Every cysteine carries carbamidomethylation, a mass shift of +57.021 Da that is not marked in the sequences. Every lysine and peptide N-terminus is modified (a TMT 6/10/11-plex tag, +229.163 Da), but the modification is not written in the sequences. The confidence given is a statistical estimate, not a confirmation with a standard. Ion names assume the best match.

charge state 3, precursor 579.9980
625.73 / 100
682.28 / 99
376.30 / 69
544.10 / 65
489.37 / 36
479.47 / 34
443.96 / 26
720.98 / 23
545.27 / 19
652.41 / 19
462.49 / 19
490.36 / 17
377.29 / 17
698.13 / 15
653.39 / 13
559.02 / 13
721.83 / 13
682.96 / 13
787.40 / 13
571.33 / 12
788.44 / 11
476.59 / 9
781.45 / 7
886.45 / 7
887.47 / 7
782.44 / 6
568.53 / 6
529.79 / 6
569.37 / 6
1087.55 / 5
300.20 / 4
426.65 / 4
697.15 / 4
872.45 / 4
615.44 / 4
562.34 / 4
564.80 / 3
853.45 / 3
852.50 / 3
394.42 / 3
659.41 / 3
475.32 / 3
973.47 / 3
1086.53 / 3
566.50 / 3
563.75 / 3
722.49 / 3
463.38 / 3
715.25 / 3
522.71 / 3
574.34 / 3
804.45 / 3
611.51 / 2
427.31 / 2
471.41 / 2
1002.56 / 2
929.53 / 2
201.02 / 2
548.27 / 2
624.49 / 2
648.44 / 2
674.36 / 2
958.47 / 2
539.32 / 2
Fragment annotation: y1+ +K = 376.30, y2+ +L = 489.37, y3+ +Y = 652.41, y4+ +E = 781.45, y5+ +A = 852.50, y6++ +V = 476.59, b5+ = 674.36, b6+ +I = 787.40, b7+ +V = 886.45, b7++ = 443.96, b8++ +A = 479.47, b9+ +E = 1086.53, b9++ = 544.10, b10++ +Y = 625.73, b11++ +L = 682.28, y1+ 13C = 377.29
Proposed peptide: SANDGIVAEYLK
Estimated confidence: very high
Competing matches: n/a
Modified residues: only the fixed ones
Precursor error: +0.4 ppm
Cleavages seen: 7 of 11
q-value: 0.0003
Protein: Zinc finger C3H1 domain-containing protein (ZFC3H1, O60293)
Observed mass: 1736.972 Da
Order not fixed by the main ion series: S1-G5

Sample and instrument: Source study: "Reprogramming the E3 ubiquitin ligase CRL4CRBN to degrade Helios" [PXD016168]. The sample was prepared from Homo sapiens. Conditions of this sample: run type: fraction series; strain: Jurkat; material: cells; health: T-cell acute lymphoblastic leukemia cell line; time: 4 hours; tmt channels: vehicle (DMSO) x3, ALV1 1 µM, ALV2 1 µM; fraction: 4. The protease used was trypsin. Acquisition details: instrument Orbitrap Fusion Lumos, fragmentation CID. Low-resolution MS/MS; allow 0.5 m/z on fragment masses.